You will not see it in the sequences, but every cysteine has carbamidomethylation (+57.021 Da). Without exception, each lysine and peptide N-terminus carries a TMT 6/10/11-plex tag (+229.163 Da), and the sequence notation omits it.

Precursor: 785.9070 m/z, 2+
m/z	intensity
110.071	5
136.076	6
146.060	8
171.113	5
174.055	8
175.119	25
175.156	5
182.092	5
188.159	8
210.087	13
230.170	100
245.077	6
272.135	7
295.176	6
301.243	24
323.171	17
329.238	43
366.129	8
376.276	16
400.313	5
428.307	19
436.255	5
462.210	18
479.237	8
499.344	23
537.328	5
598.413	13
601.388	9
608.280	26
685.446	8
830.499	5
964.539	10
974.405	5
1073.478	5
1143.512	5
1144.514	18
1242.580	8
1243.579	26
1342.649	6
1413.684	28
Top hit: VVAVSYDEW[+3.9949]NR
Probability: 90%
Modified residues: oxidation to kynurenine on W9
Chemical formula: C67[13C]4H108N17[15N]O22
Theoretical neutral mass: 1569.7990 Da
Precursor mass error: +0.3 ppm
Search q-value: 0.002
Residues the ladder does not order: Y6-D7, W9-N10
Fragment annotation:
- y_1, 175.119
- y_3, 479.237
- y_4, 608.280
- y_9, 1143.512
- y_10, 1242.580
- b_1, 329.238
- b_2, 428.307
- b_3, 499.344
- b_4, 598.413
- b_5, 685.446
- y_2-NH3, 272.135
- y_3-NH3, 462.210
- b_6-H2O, 830.499
- a_1, 301.243
- a_2, 400.313
- internal VA, 171.113
- internal DE, 245.077
- internal SYD, 366.129
- Y immonium, 136.076
- intact tag, 230.170

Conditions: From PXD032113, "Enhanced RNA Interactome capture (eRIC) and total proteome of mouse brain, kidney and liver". Taxonomy: Mus musculus. Sample details: strain: C57BL/6J; genotype: wild type. Proteins were cut into peptides with trypsin. Acquired on Orbitrap Fusion Lumos.